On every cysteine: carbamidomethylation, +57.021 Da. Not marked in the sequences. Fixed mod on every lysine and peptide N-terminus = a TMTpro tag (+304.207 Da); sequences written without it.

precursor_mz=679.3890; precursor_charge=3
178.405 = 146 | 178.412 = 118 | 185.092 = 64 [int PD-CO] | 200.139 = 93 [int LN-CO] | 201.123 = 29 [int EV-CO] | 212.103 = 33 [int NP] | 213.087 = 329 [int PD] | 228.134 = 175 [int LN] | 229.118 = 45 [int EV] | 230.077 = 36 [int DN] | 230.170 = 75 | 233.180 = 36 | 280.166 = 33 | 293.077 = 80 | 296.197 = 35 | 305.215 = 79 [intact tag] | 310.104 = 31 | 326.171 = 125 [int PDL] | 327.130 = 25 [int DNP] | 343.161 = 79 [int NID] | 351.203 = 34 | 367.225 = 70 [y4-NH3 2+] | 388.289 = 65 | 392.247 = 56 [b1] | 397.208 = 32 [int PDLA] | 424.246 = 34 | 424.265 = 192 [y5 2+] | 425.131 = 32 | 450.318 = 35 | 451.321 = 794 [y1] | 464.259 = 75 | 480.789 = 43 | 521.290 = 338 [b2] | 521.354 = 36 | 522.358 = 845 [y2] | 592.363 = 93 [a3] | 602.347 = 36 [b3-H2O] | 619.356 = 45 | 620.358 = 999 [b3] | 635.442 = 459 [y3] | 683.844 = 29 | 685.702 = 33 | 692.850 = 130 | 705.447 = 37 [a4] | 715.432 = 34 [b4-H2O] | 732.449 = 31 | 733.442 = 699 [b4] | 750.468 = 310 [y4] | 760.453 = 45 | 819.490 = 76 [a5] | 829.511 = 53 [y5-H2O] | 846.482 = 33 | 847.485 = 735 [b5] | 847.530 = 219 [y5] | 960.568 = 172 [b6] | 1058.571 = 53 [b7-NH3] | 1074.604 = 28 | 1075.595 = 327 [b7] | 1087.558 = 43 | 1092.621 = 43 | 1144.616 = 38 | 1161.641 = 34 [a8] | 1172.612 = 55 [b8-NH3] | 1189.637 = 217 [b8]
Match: SEVLNIDNPDLAK (confidence 0.99)
Calculated mass: 2035.1447 Da; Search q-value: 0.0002; Protein: tRNA wybutosine-synthesizing protein 5 (TYW5, A2RUC4); Location: 195-207; Measured neutral mass: 2035.145 Da

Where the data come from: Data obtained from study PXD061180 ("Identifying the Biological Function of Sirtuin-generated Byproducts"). The biological source of the sample is Homo sapiens. Sample details: strain: HCT116; material: cell lysate; extract: soluble fraction after 48-58 °C heat gradient; multiplexed treatments: water control, O-acetyl-ADP-ribose, ADP-ribose, nicotinamide, NAD, AMP (1 mM each). The protease used was trypsin. Fragmentation: HCD; instrument: Orbitrap Fusion Lumos.